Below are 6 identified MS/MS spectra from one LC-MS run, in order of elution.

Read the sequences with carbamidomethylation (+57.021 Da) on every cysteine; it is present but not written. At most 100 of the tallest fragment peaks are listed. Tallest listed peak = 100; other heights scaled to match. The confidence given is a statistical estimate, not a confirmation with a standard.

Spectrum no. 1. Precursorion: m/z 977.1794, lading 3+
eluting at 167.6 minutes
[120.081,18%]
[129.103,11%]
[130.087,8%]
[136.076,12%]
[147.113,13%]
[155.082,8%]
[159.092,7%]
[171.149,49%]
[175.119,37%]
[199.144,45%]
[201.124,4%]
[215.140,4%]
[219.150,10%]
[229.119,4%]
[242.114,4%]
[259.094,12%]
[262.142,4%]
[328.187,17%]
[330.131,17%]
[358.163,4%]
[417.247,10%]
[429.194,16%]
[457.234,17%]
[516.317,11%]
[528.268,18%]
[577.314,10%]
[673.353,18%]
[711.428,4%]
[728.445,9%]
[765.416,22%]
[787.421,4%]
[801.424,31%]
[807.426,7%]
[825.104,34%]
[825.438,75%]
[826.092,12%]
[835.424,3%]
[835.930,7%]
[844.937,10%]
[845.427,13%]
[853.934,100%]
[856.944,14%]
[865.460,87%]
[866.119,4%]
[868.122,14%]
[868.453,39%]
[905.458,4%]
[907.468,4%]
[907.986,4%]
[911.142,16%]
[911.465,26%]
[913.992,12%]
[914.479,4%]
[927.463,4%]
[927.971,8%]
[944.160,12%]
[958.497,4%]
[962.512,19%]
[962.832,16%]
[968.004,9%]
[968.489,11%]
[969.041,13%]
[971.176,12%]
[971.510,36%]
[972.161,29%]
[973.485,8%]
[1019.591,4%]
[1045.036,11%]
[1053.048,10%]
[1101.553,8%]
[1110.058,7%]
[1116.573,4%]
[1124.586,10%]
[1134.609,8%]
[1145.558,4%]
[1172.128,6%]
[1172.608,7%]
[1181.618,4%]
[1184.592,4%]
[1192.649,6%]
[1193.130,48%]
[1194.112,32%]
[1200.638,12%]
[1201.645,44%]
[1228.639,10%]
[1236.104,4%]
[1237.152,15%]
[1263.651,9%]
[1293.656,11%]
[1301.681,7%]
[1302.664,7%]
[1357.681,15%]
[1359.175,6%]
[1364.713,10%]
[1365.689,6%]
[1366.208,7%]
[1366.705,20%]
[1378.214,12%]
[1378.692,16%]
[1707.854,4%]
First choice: VVEEAPSIFLDAETRRAMGEQAVALAR
Assignment confidence: 90%
Alternatives: -
Molecular formula: C126H209N37O41S
Intensity explained: 54%
Backbone bonds with an ion: 11 of 26
Observed mass: 2928.516 Da
Assigned peaks: 120.081: imm. F, 171.149: a2, 175.119: y1, 199.144: b2, 201.124: SI internal, 229.119: VE internal, 259.094: EE internal, 328.187: b3, 330.131: EEA internal, 358.163: VEE internal, 457.234: b4, 528.268: b5, 673.353: PSIFLD internal, 711.428: y7-NH3, 728.445: y7, 765.416: y14++, 807.426: b8-H2O, 825.438: b8, 856.944: y16-NH3++, 865.460: y16++, 868.122: y24+++, 868.453: y24+++ isotope, 907.468: b16++, 944.160: y26+++, 971.176: precursor-H2O+++, 971.510: precursor-NH3+++, 1053.048: y19++, 1101.553: b20++, 1116.573: y11, 1192.649: y22-H2O++, 1193.130: y22-NH3++, 1200.638: b11, 1201.645: y22++, 1228.639: y23-NH3++, 1237.152: y23++, 1301.681: y24++, 1357.681: y25-NH3++, 1366.208: y25++, 1366.705: y25++ isotope, 1378.214: b26++

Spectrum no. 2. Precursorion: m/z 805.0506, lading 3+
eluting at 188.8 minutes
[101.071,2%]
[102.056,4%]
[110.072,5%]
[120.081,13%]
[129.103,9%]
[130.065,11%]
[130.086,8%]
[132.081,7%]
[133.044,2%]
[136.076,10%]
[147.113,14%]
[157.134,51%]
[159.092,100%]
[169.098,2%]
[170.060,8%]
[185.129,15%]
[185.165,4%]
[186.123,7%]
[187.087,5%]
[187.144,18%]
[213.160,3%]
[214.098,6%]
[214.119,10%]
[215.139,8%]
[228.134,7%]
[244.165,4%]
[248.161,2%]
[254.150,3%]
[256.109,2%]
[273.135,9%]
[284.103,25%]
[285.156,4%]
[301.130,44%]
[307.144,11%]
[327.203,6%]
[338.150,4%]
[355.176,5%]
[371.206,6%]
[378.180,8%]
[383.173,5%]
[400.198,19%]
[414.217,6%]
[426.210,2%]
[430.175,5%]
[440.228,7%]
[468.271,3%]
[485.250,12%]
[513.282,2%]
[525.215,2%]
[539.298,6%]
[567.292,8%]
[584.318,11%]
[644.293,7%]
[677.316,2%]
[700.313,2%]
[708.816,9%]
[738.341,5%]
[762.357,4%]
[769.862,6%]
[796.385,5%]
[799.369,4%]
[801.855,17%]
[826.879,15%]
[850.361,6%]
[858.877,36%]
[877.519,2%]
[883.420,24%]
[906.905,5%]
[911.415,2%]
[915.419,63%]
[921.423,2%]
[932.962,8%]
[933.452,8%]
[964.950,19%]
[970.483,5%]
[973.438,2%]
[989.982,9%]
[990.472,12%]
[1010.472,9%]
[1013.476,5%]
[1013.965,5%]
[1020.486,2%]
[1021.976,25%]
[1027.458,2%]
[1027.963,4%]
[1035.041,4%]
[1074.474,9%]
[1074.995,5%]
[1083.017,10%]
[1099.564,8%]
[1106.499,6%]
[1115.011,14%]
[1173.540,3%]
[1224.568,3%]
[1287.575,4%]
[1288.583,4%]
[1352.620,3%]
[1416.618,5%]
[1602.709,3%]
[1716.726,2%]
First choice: AIWNVINWENVTERYM(+15.99)ACK
Assignment confidence: 99%
Alternatives: -
Molecular formula: C107H161N29O31S2
Intensity explained: 73%
Backbone bonds with an ion: 14 of 18
Observed mass: 2412.130 Da
Assigned peaks: 102.056: imm. E, 129.103: y1-H2O, 130.086: y1-NH3, 133.044: imm. C(cam), 136.076: imm. Y, 147.113: y1, 157.134: a2, 159.092: imm. W, 185.129: b2, 185.165: VI-CO internal, 186.123: NV-CO internal, 213.160: VI internal, 214.119: NV internal, 228.134: IN internal, 273.135: WN-CO internal, 301.130: WN internal, 307.144: y2, 327.203: NVI internal, 371.206: b3, 378.180: y3, 400.198: WNV internal, 414.217: IWN internal, 430.175: NWE internal, 485.250: b4, 513.282: IWNV internal, 525.215: y4, 567.292: b5-NH3, 584.318: b5, 644.293: y10++, 700.313: y11-NH3++, 708.816: y11++, 799.369: precursor-NH3+++, 801.855: y12++, 826.879: y13-CH4SO++, 850.361: y13-NH3++, 858.877: y13++, 883.420: y14-CH4SO++, 906.905: y14-NH3++, 915.419: y14++, 964.950: y15++, 1010.472: y8-CH4SO, 1013.476: y16-NH3++, 1021.976: y16++, 1074.474: y8, 1083.017: y17-CH4SO++, 1106.499: y17-NH3++, 1115.011: y17++, 1173.540: y9, 1287.575: y10, 1288.583: y10 isotope, 1352.620: y11-CH4SO, 1416.618: y11, 1602.709: y12, 1716.726: y13

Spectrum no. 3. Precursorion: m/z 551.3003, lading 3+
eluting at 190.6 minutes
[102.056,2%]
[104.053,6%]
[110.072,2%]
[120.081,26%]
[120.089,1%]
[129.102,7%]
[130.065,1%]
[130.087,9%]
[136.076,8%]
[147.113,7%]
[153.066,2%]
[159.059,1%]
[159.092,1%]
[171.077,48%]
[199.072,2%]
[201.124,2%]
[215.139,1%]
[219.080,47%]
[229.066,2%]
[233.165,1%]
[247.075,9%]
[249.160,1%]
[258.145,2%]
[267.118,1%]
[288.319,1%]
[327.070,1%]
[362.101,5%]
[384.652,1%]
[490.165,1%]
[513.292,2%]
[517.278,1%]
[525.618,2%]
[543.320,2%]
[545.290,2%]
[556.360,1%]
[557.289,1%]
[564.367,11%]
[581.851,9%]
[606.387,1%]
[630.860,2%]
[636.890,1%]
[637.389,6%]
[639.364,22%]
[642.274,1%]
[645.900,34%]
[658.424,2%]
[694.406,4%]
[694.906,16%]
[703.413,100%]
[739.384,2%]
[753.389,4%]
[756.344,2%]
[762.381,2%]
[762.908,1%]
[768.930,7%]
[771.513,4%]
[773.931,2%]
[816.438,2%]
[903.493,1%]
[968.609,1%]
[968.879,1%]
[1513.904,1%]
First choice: DMDYSRIIERLLK
Assignment confidence: 99%
Alternatives: -
Molecular formula: C72H122N20O22S
Intensity explained: 65%
Backbone bonds with an ion: 8 of 12
Observed mass: 1650.879 Da
Assigned peaks: 102.056: imm. E, 104.053: imm. M, 129.102: y1-H2O, 130.087: y1-NH3, 136.076: imm. Y, 147.113: y1, 219.080: a2, 229.066: b2-H2O, 247.075: b2, 362.101: b3, 384.652: b6++, 545.290: precursor-H2O+++, 564.367: y9++, 636.890: y10-H2O++, 637.389: y10-NH3++, 645.900: y10++, 658.424: y5, 694.406: y11-H2O++, 694.906: y11-NH3++, 703.413: y11++, 753.389: b12++, 768.930: y12++, 771.513: y6

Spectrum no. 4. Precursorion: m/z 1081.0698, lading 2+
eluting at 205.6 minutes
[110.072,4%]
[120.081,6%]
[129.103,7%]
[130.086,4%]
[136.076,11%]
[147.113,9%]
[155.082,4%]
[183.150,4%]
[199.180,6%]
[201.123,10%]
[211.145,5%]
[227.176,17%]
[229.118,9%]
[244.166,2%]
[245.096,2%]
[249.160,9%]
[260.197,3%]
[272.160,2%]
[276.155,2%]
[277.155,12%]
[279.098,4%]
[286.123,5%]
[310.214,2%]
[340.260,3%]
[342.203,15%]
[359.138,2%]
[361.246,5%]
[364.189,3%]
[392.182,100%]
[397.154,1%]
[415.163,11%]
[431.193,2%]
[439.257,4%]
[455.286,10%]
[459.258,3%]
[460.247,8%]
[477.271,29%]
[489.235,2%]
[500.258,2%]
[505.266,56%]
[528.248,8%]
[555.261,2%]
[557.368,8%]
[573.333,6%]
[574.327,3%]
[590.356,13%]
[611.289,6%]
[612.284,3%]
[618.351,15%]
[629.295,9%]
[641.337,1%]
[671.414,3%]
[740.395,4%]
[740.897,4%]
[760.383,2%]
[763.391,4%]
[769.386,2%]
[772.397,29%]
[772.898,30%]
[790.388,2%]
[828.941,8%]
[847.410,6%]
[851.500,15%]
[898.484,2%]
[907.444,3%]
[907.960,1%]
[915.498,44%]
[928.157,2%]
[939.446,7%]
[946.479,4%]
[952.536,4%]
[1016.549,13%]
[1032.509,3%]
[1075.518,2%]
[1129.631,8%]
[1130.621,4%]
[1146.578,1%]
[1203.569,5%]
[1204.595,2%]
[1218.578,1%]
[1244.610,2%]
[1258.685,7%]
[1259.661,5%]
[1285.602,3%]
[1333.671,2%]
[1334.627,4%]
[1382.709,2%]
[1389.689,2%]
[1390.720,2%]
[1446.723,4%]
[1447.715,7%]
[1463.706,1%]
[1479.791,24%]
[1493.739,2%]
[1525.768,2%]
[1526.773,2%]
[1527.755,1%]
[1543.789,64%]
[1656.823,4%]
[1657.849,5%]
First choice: LYDILPGMELTPM(+15.99)NPVTLK
Assignment confidence: 99%
Alternatives: -
Molecular formula: C98H161N21O29S2
Intensity explained: 81%
Backbone bonds with an ion: 13 of 18
Observed mass: 2160.125 Da
Assigned peaks: 129.103: y1-H2O, 130.086: y1-NH3, 136.076: imm. Y, 147.113: y1, 155.082: PG internal, 183.150: LP-CO internal, 199.180: IL-CO internal, 201.123: VT internal, 211.145: LP internal, 227.176: IL internal, 229.118: DI internal, 245.096: PM(+15.99) internal, 249.160: a2, 260.197: y2, 277.155: b2, 279.098: YD internal, 286.123: PGM internal, 342.203: DIL internal, 359.138: PM(+15.99)N internal, 361.246: y3, 364.189: a3, 392.182: b3, 415.163: PGME internal, 439.257: DILP internal, 477.271: a4, 505.266: b4, 528.248: PGMEL internal, 555.261: PM(+15.99)NPV internal, 557.368: y5, 590.356: a5, 618.351: b5, 629.295: PGMELT internal, 671.414: y6, 740.395: y14-CH4SO++, 740.897: y14-CH4SO++ isotope, 763.391: y14-H2O++, 772.397: y14++, 772.898: y14++ isotope, 828.941: y15++, 851.500: y8-CH4SO, 915.498: y8, 1016.549: y9, 1032.509: b9, 1129.631: y10, 1258.685: y11, 1479.791: y14-CH4SO, 1525.768: y14-H2O, 1526.773: y14-NH3, 1543.789: y14

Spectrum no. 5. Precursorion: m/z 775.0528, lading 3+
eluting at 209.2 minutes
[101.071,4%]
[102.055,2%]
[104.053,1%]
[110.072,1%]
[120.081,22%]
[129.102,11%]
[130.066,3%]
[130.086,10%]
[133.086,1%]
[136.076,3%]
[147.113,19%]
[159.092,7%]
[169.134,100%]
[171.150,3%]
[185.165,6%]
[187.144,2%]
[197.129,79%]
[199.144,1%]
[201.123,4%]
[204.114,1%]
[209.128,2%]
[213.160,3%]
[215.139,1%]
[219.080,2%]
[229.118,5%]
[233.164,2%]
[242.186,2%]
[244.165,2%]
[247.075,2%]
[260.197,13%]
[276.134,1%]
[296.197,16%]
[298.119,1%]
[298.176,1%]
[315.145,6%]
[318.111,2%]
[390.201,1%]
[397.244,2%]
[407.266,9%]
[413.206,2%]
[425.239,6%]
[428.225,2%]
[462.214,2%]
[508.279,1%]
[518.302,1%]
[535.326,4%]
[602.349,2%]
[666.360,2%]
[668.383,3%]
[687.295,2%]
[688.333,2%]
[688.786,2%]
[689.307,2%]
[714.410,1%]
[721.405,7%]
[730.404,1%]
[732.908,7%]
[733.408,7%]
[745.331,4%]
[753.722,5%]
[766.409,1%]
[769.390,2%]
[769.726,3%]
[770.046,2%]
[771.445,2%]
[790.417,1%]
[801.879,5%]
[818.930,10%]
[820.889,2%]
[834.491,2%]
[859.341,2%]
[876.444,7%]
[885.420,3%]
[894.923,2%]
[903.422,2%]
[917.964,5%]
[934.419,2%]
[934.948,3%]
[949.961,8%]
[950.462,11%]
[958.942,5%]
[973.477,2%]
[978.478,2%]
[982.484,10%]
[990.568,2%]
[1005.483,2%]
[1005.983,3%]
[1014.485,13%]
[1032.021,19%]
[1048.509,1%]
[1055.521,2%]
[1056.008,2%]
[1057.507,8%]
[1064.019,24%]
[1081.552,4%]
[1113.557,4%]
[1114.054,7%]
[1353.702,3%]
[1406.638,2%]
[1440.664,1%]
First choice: PVVEM(+15.99)DGDEMTRIIWQFIK
Assignment confidence: 99%
Alternatives: -
Molecular formula: C104H163N25O31S2
Intensity explained: 85%
Backbone bonds with an ion: 16 of 18
Observed mass: 2322.137 Da
Assigned peaks: 101.071: imm. Q, 102.055: imm. E, 104.053: imm. M, 120.081: imm. F, 129.102: y1-H2O, 130.086: y1-NH3, 147.113: y1, 159.092: imm. W, 169.134: a2, 171.150: VV-CO internal, 197.129: b2, 199.144: VV internal, 201.123: VE-CO internal, 229.118: VE internal, 242.186: y2-H2O, 260.197: y2, 276.134: QF internal, 296.197: b3, 315.145: WQ internal, 397.244: a4, 407.266: y3, 425.239: b4, 462.214: WQF internal, 508.279: b5-CH4SO, 518.302: y4-NH3, 535.326: y4, 668.383: y10++, 687.295: b6, 688.786: b12++, 721.405: y5, 732.908: y11++, 733.408: y11++ isotope, 745.331: b13++, 753.722: precursor-CH4SO+++, 769.390: precursor-NH3+++, 769.726: precursor-NH3+++ isotope, 790.417: y12++, 801.879: b14++, 818.930: y13++, 834.491: y6, 859.341: b8, 876.444: y14++, 894.923: b15++, 917.964: y15-CH4SO++, 949.961: y15++, 950.462: y15++ isotope, 958.942: b16++, 982.484: y16-CH4SO++, 1005.483: y16-H2O++, 1005.983: y16-NH3++, 1014.485: y16++, 1032.021: y17-CH4SO++, 1064.019: y17++, 1081.552: y18-CH4SO++, 1113.557: y18++, 1114.054: y18++ isotope

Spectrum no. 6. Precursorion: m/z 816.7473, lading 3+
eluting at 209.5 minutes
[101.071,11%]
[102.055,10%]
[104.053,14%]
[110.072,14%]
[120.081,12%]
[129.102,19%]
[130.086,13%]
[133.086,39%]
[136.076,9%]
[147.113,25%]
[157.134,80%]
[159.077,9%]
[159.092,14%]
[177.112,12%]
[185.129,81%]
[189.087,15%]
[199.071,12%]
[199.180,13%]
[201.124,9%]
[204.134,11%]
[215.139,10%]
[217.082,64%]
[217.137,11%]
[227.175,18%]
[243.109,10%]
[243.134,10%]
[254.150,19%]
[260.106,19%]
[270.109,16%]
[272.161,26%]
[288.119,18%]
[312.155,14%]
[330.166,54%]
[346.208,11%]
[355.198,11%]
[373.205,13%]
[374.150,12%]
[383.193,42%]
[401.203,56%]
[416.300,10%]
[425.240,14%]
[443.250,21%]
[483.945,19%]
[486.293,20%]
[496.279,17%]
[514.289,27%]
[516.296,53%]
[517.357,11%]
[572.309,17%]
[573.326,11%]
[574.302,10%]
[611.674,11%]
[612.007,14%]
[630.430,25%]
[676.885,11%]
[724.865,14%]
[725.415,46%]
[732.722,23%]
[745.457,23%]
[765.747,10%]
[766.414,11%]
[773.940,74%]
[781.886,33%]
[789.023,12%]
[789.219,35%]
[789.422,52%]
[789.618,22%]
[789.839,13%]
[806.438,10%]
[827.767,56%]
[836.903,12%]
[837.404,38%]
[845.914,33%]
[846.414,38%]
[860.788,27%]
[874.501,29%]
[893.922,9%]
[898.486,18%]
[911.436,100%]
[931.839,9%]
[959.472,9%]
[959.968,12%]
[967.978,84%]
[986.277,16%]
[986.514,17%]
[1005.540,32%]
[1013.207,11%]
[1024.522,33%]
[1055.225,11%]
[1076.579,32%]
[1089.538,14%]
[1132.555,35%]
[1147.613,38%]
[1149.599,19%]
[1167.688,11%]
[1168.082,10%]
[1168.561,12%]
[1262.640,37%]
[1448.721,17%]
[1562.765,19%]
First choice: LASEILMQNWDAAMEDLTRLK
Assignment confidence: 99%
Alternatives: -
Molecular formula: C106H174N28O34S2
Intensity explained: 64%
Backbone bonds with an ion: 18 of 20
Observed mass: 2447.220 Da
Assigned peaks: 101.071: imm. Q, 102.055: imm. E, 104.053: imm. M, 129.102: y1-H2O, 130.086: y1-NH3, 147.113: y1, 157.134: a2, 159.077: AS internal, 159.092: imm. W, 185.129: b2, 189.087: SE-CO internal, 199.071: SE-H2O internal, 199.180: IL-CO internal, 215.139: LT internal, 217.082: SE internal, 227.175: IL internal, 243.109: QN internal, 243.134: EI internal, 254.150: b3-H2O, 260.106: MQ internal, 270.109: ASE-H2O internal, 272.161: b3, 288.119: ASE internal, 312.155: SEI-H2O internal, 330.166: SEI internal, 373.205: a4, 374.150: MQN internal, 383.193: b4-H2O, 401.203: b4, 416.300: y3, 443.250: SEIL internal, 486.293: a5, 496.279: b5-H2O, 514.289: b5, 630.430: y5, 724.865: y12++, 745.457: y6, 781.886: y13++, 836.903: y14-H2O++, 837.404: y14-NH3++, 845.914: y14++, 846.414: y14++ isotope, 874.501: y7, 911.436: y15++, 959.472: y16-NH3++, 959.968: y16-NH3++ isotope, 967.978: y16++, 1005.540: y8, 1024.522: y17++, 1076.579: y9, 1132.555: y19++, 1147.613: y10, 1168.082: y20++, 1262.640: y11, 1448.721: y12, 1562.765: y13

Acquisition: The sample was sourced from Homo sapiens. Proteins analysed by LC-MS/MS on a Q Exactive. Experimental condition: method: Q Exactive, LC-MS/MS. Protease used: trypsin. Fragmentation mode: HCD.